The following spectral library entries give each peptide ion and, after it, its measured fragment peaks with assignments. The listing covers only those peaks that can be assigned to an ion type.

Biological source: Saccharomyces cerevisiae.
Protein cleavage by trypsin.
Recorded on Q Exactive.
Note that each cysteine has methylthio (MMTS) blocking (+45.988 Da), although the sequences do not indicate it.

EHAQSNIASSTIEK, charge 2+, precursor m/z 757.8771
m=267.108;h=100 b2
m=249.098;h=85 b2-H2O
m=1248.641;h=66 y12
m=338.145;h=45 b3
m=1049.538;h=40 y10
m=1177.607;h=34 y11
m=320.135;h=34 b3-H2O
m=735.387;h=30 y7
m=664.352;h=26 y6
m=147.112;h=23 y1
m=129.102;h=19 y1-H2O
m=258.144;h=19 y2-H2O
m=962.505;h=17 y9
m=276.155;h=17 y2
m=448.192;h=16 b4-H2O
m=1160.572;h=15 y11-NH3
m=762.350;h=13 b7-H2O
m=130.086;h=9 y1-NH3
m=337.161;h=9 int(HAQ)
m=649.273;h=9 b6-H2O
m=490.283;h=8 y4
m=110.071;h=8 Imm-H
m=577.316;h=8 y5
m=749.369;h=8 prec-NH3++
m=848.471;h=7 y8
m=535.220;h=7 b5-H2O
m=466.202;h=7 b4
m=780.364;h=6 b7
m=239.114;h=6 a2
Probability: 99%

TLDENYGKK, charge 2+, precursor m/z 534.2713
m=187.143;h=100 a2
m=853.401;h=53 y7
m=86.097;h=11 Imm-L/I
m=215.138;h=10 b2
m=74.061;h=7 a1
m=129.102;h=7 y1-H2O
m=738.374;h=7 y6
m=332.227;h=6 y3
m=147.112;h=5 y1
m=836.382;h=5 y7-NH3
m=966.490;h=5 y8
m=609.331;h=5 y5
m=483.748;h=4 y8++
m=495.289;h=4 y4
m=84.081;h=2 Imm-K-NH3
m=275.208;h=2 y2
m=359.119;h=2 int(DEN)
m=84.045;h=2 Imm-E-H2O
m=720.363;h=2 y6-H2O
m=245.077;h=2 int(DE)
m=130.086;h=2 y1-NH3
m=330.162;h=2 b3
m=186.123;h=2 int(GK)
Probability: 99%

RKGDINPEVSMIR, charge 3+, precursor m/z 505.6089
m=605.342;h=100 y5
m=831.438;h=88 y7
m=684.378;h=69 b6
m=734.385;h=37 y6
m=175.119;h=33 y1
m=457.251;h=31 b4
m=416.222;h=27 y7++
m=667.348;h=25 b6-NH3
m=570.333;h=18 b5
m=716.375;h=15 y6-H2O
m=542.340;h=11 a5
m=334.180;h=11 b6-NH3++
Probability: 99%